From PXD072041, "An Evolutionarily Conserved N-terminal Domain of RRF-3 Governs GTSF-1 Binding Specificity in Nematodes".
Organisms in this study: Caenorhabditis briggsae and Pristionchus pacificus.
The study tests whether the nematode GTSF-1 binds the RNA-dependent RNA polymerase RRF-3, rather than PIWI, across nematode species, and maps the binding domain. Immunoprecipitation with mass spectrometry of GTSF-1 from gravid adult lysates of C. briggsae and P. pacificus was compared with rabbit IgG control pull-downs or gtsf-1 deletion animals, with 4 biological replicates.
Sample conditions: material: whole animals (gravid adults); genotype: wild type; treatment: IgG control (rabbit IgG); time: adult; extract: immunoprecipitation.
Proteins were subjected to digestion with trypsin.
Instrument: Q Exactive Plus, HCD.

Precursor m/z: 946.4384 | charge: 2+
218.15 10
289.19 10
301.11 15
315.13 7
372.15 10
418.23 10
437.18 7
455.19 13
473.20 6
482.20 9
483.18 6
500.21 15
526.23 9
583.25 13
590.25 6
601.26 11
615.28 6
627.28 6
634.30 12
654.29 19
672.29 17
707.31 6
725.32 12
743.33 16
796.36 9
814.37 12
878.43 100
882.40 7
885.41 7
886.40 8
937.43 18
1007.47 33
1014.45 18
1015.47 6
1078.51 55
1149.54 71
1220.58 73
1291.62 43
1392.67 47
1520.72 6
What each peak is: y2 218.15, y3 289.19, y4 418.23, y6 634.30, y8 878.43, y9 1007.47, y10 1078.51, y11 1149.54, y12 1220.58, y13 1291.62, y14 1392.67, y15 1520.72, y18(2+) 882.40, b4 315.13, b5 372.15, b6 500.21, b7 601.26, b8 672.29, b9 743.33, b10 814.37, b11 885.41, b12 1014.45, b6-H2O 482.20, b6-NH3 483.18, b7-H2O 583.25, b8-H2O 654.29, b9-H2O 725.32, b10-H2O 796.36, parent-H2O(2+) 937.43, internal N[+0.9840]GQ 301.11, internal PFSEE 590.25
Candidates, best first:
#1 AGAN[+0.9840]GQTAAAAEPFSEEAAK [95%]
Modified residues: deamidation on N4 | Calculated monoisotopic mass: 1890.8596 Da | Share of listed intensity explained: 91% | From protein: Staphylococcal nuclease domain-containing protein 1 (WBGene00092442, A0A2A6B5U6) | Residues: 1080-1099 | Species: Pristionchus pacificus | Order not shown by the fragments: A1-G2, A3-N4, P13-F14, S15-E16, A19-K20